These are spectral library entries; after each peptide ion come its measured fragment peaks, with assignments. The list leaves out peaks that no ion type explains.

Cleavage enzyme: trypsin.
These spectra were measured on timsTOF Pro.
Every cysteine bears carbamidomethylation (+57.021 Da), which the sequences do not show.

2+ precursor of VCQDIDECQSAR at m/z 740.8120
(260.107 10) <b2>
(289.098 4) <CQ internal>
(333.192 5) <y3>
(388.167 2) <b3>
(461.250 2) <y4>
(503.188 6) <b4>
(588.278 8) <a5>
(602.257 8) <y10-H2O++>
(616.275 5) <b5>
(621.276 7) <y5>
(682.770 2) <y11-NH3++>
(731.297 3) <b6>
(750.323 9) <y6>
(847.330 2) <y7-H2O>
(865.346 39) <y7>
(978.432 10) <y8>
(1093.454 17) <y9>
(1204.490 4) <y10-NH3>
(1221.518 31) <y10>
(1381.549 17) <y11>
(1480.615 100) <p>
Assignment confidence: 99%

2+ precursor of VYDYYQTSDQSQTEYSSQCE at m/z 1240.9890
(235.144 10) <a2>
(308.087 52) <y2>
(418.142 11) <y3-H2O>
(436.146 24) <y3>
(523.174 55) <y4>
(541.223 14) <b4>
(593.184 9) <y5-NH3>
(605.221 8) <YDYY internal>
(610.212 100) <y5>
(676.289 12) <a5>
(704.287 30) <b5>
(755.261 9) <y6-H2O>
(773.273 58) <y6>
(804.350 12) <a6>
(832.346 35) <b6>
(902.315 29) <y7>
(933.395 48) <b7>
(1003.363 68) <y8>
(1020.421 15) <b8>
(1131.430 12) <y9>
(1218.448 27) <y10>
(1478.598 19) <b12>
Assignment confidence: 99%

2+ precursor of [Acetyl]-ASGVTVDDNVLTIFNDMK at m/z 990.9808
(240.098 4) <b3-H2O>
(258.105 6) <b3>
(258.143 4) <GVT internal>
(329.180 4) <a4>
(357.176 18) <b4>
(393.177 7) <y3>
(440.212 34) <b5-H2O>
(458.222 20) <b5>
(475.289 3) <LTIF internal>
(507.221 15) <y4>
(539.280 34) <b6-H2O>
(557.289 13) <b6>
(654.289 100) <y5>
(767.373 36) <y6>
(812.901 4) <y14++>
(868.419 55) <y7>
(901.386 8) <b9>
(981.504 32) <y8>
(981.975 7) <p-H2O++>
(1000.451 43) <b10>
(1080.566 5) <y9>
(1113.542 9) <b11>
(1196.587 4) <b12-H2O>
(1424.668 24) <y12>
(1624.789 17) <y14>
(1867.893 14) <y17>
Assignment confidence: 99%